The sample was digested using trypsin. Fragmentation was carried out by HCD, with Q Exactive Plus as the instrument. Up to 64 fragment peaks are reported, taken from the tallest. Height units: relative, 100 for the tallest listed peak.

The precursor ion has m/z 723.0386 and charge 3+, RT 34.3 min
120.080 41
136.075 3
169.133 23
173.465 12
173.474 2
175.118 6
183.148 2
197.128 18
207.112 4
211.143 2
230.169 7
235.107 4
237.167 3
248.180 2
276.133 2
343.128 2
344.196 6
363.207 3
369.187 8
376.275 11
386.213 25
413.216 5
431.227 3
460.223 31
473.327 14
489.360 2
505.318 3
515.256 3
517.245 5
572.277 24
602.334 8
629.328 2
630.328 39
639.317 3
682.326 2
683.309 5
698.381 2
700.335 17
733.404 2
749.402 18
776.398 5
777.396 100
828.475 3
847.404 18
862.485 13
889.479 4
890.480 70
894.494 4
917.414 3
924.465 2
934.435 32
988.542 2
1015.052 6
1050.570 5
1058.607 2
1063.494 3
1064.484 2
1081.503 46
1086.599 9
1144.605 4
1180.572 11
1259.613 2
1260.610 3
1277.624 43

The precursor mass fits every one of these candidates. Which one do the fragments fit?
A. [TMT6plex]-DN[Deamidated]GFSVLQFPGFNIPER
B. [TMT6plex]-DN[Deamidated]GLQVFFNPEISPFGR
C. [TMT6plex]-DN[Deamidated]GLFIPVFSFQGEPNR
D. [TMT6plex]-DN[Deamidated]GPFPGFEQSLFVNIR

Select C ([TMT6plex]-DN[Deamidated]GLFIPVFSFQGEPNR). Match counts for b and y ions: 3 for A, 4 for B, 17 for C and 4 for D.

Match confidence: very strong, 98%
Ions assigned:
777.396  b5
890.480  b6
1081.503  y9
1277.624  y11
120.080  imm. F
630.328  b4
934.435  y8
460.223  b2
386.213  y3
572.277  y5
169.133  int(PV-CO)
197.128  int(PV)
847.404  y7
749.402  a5
700.335  y6
862.485  a6
1180.572  y10
1086.599  b8
602.334  a4
369.187  y3-NH3
230.169  whole tag
175.118  y1
344.196  int(PVF)
517.245  b3
683.309  y6-NH3
235.107  int(FS)
207.112  int(FS-CO)
515.256  y4
431.227  int(PVFS)
1063.494  y9-H2O
917.414  y8-NH3
639.317  y11++
1064.484  y9-NH3
276.133  int(FQ)
682.326  y6-H2O
1058.607  a8
211.143  int(IP)
183.148  int(IP-CO)
1259.613  y11-H2O